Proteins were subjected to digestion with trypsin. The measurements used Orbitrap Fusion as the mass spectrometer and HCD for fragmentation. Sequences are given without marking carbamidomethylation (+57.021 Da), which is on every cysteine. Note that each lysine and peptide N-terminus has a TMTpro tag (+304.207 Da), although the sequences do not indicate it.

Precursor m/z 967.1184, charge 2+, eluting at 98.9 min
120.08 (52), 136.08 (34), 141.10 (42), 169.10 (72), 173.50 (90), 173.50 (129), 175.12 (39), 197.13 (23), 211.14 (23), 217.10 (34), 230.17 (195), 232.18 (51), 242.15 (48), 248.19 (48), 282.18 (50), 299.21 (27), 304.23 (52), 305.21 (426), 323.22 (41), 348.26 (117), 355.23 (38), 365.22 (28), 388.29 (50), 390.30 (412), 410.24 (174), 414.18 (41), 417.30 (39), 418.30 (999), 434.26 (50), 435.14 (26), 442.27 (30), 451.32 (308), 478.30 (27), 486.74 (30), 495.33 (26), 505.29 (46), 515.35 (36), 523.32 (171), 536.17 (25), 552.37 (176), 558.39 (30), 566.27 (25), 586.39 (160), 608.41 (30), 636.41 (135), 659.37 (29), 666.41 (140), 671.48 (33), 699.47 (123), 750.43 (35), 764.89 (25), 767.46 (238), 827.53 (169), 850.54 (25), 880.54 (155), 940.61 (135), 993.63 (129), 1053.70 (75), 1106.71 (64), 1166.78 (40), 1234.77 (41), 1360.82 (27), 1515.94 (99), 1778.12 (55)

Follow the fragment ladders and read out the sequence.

The precursor has m/z 967.1184 and charge 2+, which gives a neutral mass of 1932.222 Da.

y series | from C-terminus | start H2O + H+ (19.018):
y1 451.32: +432.30 = K(+304.21)
y2 552.37: +101.05 = T
y3 666.41: +114.04 = N
y4 767.46: +101.05 = T
y5 880.54: +113.08 = L/I
y6 993.63: +113.09 = L/I
y7 1106.71: +113.08 = L/I
y8 1234.77: +128.06 = Q
y 1515.94: +281.17 = an unresolved gap
MH+ exceeds the last y ion by 417.29, corresponding to L/I with the terminal +304.21

b series (read from the N-terminus; start 1.007, a proton):
b1 418.30: +417.29 = L/I with the terminal +304.21
b2 515.35: +97.05 = P
b3 586.39: +71.04 = A
b4 699.47: +113.08 = L/I
b5 827.53: +128.06 = Q
b6 940.61: +113.08 = L/I
b7 1053.70: +113.09 = L/I
b8 1166.78: +113.08 = L/I

The matched peptide is LPALQILLTNTK, calculated mass 1932.227 Da. The mass differences alone cannot distinguish L from I.

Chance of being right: 99%
Explained peaks: internal-PA-CO (141.10) | internal-PA (169.10) | internal-LQ (242.15) | internal-PAL (282.18) | tag ion (305.21) | internal-LQI (355.23) | a1 (390.30) | internal-PALQ (410.24) | b1 (418.30) | y1 (451.32) | b2 (515.35) | internal-PALQI (523.32) | y2 (552.37) | a3 (558.39) | b3 (586.39) | internal-PALQIL (636.41) | y3 (666.41) | a4 (671.48) | b4 (699.47) | y4-NH3 (750.43) | y4 (767.46) | b5 (827.53) | y5 (880.54) | b6 (940.61) | y6 (993.63) | b7 (1053.70) | y7 (1106.71) | b8 (1166.78) | y8 (1234.77) | y11 (1515.94)